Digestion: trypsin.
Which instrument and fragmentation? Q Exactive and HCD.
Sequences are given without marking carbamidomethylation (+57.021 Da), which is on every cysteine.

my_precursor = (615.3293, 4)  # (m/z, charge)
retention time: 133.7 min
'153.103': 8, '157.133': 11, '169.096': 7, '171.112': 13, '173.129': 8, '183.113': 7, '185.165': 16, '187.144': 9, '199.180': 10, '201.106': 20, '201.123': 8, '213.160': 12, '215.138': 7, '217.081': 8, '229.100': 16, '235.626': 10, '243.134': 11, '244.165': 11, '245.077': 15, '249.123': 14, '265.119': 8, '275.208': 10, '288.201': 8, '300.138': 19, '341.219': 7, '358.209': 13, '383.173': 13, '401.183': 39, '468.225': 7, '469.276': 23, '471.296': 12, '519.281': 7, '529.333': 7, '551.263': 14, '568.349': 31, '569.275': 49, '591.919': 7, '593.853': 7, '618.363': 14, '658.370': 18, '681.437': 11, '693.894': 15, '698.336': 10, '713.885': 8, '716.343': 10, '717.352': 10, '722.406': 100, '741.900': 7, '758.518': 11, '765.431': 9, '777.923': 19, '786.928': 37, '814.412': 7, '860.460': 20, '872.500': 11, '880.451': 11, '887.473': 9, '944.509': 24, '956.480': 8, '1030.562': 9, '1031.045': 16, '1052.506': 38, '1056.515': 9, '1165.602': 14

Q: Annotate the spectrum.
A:
m/z 153.103: b2-H2O
m/z 171.112: b2
m/z 275.208: y2
m/z 300.138: int. PMA
m/z 401.183: int. PMAT
m/z 529.333: y9^2
m/z 569.275: int. PMATPA
m/z 593.853: y10^2
m/z 658.370: y11^2
m/z 693.894: y12^2
m/z 713.885: y13-NH3^2
m/z 722.406: y13^2
m/z 758.518: y6
m/z 777.923: y14-H2O^2
m/z 786.928: y14^2
m/z 860.460: y15^2
m/z 887.473: y16-NH3^2
m/z 944.509: y17^2
m/z 1030.562: y19^2

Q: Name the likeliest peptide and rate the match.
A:
1. GIPMATPAFEGAEEDAIKELLKK: confident, 99%
Probably mixed in: VLQQVIINGDFFINPK, 3+, precursor 615.68. Ions: b2 213.160, y2 244.165, b3 341.219, y3 358.209, b4 469.276, b5 568.349, y5 618.363, y6 765.431, y7 880.451